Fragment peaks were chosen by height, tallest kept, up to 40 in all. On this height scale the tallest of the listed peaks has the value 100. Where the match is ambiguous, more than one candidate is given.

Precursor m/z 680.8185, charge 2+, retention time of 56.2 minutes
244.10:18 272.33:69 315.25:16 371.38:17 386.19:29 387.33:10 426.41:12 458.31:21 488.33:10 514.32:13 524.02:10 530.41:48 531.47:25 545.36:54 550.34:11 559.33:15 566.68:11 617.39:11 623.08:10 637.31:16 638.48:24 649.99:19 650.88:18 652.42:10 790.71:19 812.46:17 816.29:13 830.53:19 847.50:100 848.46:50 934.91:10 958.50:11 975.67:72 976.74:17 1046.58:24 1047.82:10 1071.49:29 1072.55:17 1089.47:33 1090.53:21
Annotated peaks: 272.33 y2, 371.38 y3, 458.31 y4, 545.36 y5, 790.71 y7, 847.50 y8, 975.67 y9, 488.33 y9^2+, 1046.58 y10, 524.02 y10^2+, 559.33 y11^2+, 244.10 b3, 315.25 b4, 386.19 b5, 514.32 b6, 816.29 b9, 1089.47 b12, 830.53 y8-NH3, 958.50 y9-NH3, 1071.49 b12-H2O, 387.33 b5 isotope, 848.46 y8 isotope, 976.74 y9 isotope, 1090.53 b12 isotope
Hits:
  DGAAAQGNMSSVPR: 0.99
Backbone bonds with an ion: 9 of 13

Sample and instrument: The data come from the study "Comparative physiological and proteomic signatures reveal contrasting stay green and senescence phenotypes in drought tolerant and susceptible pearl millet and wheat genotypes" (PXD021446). The study's record names Triticum aestivum and [Pennisetum] glaucum subsp. monodii. Comparative physiological and proteomic study of drought stress responses in drought-tolerant and susceptible genotypes of pearl millet (843-22B, ICTP8203) and wheat (White Fife, TRI 5630). Roots, leaves and seeds were collected from well-watered control and drought-stressed plants with four biological replicates per condition to define stay-green and senescence proteome signatures. Peptides were generated by digestion with trypsin. Tandem mass spectra were obtained on LTQ Orbitrap Elite by means of CID fragmentation. MS2 resolution: low (0.5 m/z tolerance).